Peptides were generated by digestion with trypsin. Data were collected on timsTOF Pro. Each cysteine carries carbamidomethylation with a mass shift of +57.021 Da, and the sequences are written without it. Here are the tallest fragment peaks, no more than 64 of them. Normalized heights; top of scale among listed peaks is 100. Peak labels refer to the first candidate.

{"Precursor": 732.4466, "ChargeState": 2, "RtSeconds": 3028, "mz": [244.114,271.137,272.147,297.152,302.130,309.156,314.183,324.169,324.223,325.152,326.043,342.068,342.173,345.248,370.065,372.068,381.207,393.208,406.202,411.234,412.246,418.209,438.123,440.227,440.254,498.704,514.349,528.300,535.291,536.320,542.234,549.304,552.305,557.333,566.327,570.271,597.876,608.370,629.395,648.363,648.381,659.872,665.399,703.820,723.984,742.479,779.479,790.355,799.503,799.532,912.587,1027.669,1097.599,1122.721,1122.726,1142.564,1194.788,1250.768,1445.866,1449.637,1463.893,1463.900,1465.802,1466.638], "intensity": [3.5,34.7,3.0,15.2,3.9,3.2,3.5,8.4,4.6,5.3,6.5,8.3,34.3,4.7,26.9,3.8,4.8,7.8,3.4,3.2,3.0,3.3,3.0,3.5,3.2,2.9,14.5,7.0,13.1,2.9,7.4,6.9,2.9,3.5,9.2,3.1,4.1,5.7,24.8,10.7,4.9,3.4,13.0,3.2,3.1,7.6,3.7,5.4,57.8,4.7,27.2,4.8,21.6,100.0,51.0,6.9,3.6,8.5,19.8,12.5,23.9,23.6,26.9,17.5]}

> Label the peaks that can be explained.
y3+ +VVK at 345.25 | y6+ +NGI at 629.40 | y7+ +L at 742.48 | y8+ +G at 799.50 | y9+ +L at 912.59 | y11+ +PL at 1122.73 | y13+ +GA at 1250.77 | b3+ +VNG at 271.14 | b4+ +A at 342.17 | b6+ +PL at 552.31 | b7+ +L at 665.40 | b4-H2O+ at 324.17 | b4-NH3+ at 325.15 | b6-NH3+ at 535.29 | b7-NH3+ at 648.36 | a4+ at 314.18 | parent+ at 1463.89 | internal PLLGLN at 608.37

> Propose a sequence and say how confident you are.
VNGAPLLGLNGIVVK 99%

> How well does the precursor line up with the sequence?
Theoretical m/z = 732.4509, thus error = -5.8 ppm.

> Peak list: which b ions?
b3, b4, b6 and b7.